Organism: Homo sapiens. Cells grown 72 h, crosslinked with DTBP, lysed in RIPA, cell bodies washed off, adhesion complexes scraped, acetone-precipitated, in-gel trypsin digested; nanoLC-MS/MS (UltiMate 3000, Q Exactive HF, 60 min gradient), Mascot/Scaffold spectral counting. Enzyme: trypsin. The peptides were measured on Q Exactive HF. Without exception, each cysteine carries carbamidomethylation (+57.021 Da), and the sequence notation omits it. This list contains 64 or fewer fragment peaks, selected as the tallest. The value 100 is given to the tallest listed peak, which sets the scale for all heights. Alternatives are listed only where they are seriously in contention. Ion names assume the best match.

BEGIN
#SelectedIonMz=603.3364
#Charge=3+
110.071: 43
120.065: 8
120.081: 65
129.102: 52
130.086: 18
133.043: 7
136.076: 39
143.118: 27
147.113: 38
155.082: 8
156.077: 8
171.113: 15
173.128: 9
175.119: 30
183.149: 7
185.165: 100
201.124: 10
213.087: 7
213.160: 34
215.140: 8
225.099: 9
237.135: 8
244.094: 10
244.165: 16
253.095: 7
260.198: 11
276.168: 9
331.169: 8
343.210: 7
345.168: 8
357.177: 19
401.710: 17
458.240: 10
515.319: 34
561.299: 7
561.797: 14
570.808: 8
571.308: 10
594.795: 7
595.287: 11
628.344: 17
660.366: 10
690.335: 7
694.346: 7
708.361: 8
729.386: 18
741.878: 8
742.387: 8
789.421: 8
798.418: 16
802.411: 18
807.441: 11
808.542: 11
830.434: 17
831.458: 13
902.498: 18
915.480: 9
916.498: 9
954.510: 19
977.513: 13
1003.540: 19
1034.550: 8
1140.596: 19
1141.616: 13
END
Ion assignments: y1 (147.113), y2 (260.198), y5 (515.319), y9 (831.458), y10 (902.498), y11 (1003.540), y12 (1140.596), y12²⁺ (570.808), y15²⁺ (741.878), y16²⁺ (798.418), b2 (213.160), b11²⁺ (561.299), y1-H2O (129.102), y1-NH3 (130.086), y4-NH3²⁺ (201.124), y12-H2O²⁺ (561.797), y16-H2O²⁺ (789.421), a2 (185.165), internal LDQ (357.177), immonium H (110.071), y12²⁺ isotope (571.308)
Interpretation: LVLDQVHTASGTAPGTLK
Confidence: confident, 99%
Runners-up: none
Modified residues: none
Molecular formula: C79H134N22O26
Monoisotopic mass: 1806.9840 Da
Error: +1.9 ppm
Share of listed intensity explained: 47%
Bonds covered: 10 of 17
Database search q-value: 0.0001
Species: Homo sapiens